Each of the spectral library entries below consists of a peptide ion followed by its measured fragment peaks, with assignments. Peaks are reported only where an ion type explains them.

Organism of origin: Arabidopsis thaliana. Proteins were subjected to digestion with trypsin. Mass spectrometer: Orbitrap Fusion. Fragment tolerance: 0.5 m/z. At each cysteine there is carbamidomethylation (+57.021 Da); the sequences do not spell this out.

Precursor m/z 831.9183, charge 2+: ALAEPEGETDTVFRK
<pre>
129.12 ... 12 [y_1-H2O]
157.16 ... 20 [a_2]
185.09 ... 27 [b_2]
256.21 ... 31 [b_3]
357.27 ... 10 [a_4]
385.26 ... 17 [b_4]
450.34 ... 10 [y_3]
640.01 ... 100 [y_11^2+]
695.50 ... 23 [y_12-H2O^2+]
704.39 ... 19 [y_12^2+]
823.16 ... 56 [prec-H2O^2+]
995.66 ... 9 [y_8]
1052.53 ... 15 [y_9]
1278.70 ... 60 [y_11]
1279.67 ... 37 [y_11 isotope]
</pre>
Est. probability: 0.99

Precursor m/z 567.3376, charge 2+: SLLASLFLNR
<pre>
173.17 ... 91 [a_2]
175.18 ... 38 [y_1]
201.14 ... 90 [b_2]
314.24 ... 46 [b_3]
385.24 ... 18 [b_4 or y_3-NH3]
402.38 ... 19 [y_3]
549.33 ... 70 [y_4]
558.49 ... 41 [prec-H2O^2+]
662.61 ... 31 [y_5]
749.51 ... 100 [y_6]
750.47 ... 38 [y_6 isotope]
820.52 ... 100 [y_7]
821.50 ... 46 [y_7 isotope]
933.65 ... 63 [y_8]
934.62 ... 34 [y_8 isotope]
</pre>
Est. probability: 0.99

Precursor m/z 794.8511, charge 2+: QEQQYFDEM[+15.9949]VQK
<pre>
129.19 ... 24 [y_1-H2O]
147.11 ... 25 [y_1]
240.17 ... 28 [b_2-H2O]
257.22 ... 23 [y_2-H2O]
258.20 ... 36 [b_2]
275.22 ... 19 [y_2]
368.29 ... 16 [b_3-H2O]
369.22 ... 39 [b_3-NH3]
386.24 ... 35 [b_3]
497.32 ... 41 [b_4-NH3]
514.22 ... 16 [b_4]
521.40 ... 17 [y_4]
650.27 ... 33 [y_5]
657.60 ... 21 [y_10-H2O^2+]
659.39 ... 82 [b_5-H2O]
660.40 ... 42 [b_5-H2O isotope]
785.83 ... 100 [prec-H2O^2+]
912.48 ... 67 [y_7]
913.41 ... 32 [y_7 isotope]
1075.59 ... 62 [y_8]
1076.54 ... 33 [y_8 isotope]
1203.67 ... 28 [y_9]
1204.64 ... 19 [y_9 isotope]
</pre>
Est. probability: 0.99